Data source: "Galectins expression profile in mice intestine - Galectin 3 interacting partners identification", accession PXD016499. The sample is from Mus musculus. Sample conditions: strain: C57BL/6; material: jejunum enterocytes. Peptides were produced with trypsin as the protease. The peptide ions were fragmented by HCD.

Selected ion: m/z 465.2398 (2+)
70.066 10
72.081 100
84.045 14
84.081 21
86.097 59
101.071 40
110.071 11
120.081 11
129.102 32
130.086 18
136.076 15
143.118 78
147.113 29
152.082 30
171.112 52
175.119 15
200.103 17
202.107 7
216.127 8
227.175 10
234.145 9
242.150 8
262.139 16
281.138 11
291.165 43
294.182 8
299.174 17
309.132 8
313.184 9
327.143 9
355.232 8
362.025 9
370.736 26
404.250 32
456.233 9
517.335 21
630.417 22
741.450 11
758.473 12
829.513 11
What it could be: {"[+42.0106]-HFLVEDK": 0.30, "something else": 0.70}
Precursor neutral mass: 928.465 Da
Peak labels:
y1: 147.113
y2: 262.139
b2: 327.143
y1-H2O: 129.102
y1-NH3: 130.086
b2-H2O: 309.132
a1: 152.082
precursor-H2O 2+: 456.233
Imm-V: 72.081
Imm-E-H2O: 84.045
Imm-K-NH3: 84.081
Imm-L/I: 86.097
Imm-H: 110.071
Imm-F: 120.081